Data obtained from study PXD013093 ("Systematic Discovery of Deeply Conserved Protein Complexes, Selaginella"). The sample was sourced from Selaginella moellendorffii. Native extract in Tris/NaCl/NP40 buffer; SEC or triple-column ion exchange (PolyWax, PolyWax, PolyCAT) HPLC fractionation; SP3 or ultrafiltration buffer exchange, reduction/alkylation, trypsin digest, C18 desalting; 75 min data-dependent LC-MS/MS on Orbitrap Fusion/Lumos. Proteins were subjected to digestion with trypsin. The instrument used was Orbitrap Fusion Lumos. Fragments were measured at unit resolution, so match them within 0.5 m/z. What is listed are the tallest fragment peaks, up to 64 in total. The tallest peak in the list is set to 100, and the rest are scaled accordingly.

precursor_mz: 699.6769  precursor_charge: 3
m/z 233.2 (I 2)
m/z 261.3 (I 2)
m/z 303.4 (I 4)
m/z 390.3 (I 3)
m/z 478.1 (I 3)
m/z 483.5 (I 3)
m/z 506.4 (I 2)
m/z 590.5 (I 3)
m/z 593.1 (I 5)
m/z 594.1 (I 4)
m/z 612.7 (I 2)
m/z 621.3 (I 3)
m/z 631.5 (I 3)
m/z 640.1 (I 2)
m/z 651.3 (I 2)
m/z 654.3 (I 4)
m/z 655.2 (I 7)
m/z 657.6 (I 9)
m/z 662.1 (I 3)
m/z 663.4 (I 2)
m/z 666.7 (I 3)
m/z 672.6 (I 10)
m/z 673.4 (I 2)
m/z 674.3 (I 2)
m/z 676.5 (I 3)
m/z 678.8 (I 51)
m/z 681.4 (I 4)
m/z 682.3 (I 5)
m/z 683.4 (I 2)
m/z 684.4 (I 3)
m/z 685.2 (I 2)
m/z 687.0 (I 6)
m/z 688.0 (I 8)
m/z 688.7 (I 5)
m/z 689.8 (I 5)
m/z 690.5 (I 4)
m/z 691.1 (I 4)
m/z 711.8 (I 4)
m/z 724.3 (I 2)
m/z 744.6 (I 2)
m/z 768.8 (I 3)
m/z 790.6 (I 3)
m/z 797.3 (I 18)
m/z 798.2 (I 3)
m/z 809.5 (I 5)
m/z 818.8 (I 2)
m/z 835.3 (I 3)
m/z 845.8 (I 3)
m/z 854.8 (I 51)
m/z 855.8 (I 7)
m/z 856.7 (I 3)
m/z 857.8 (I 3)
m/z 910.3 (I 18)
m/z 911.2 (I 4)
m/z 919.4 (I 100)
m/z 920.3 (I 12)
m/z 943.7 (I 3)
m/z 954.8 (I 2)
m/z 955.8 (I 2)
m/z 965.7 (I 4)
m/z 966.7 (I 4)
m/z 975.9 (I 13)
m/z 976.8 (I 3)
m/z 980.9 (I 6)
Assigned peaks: 809.5 is y6, 797.3 is y14 2+, 854.8 is y15 2+, 919.4 is y16 2+, 975.9 is y17 2+, 390.3 is b3, 233.2 is a2, 910.3 is y16-H2O 2+ or y16-NH3 2+
Match: M(ox)LEDGNLETIGVLDYDKR
Probability correct: 99%
Modified residues: oxidation on M1
Formula: C89H145N23O33S
Precursor error: -0.3 ppm
Matched intensity: 45%
Bonds covered: 5 of 17
Observed mass: 2096.009 Da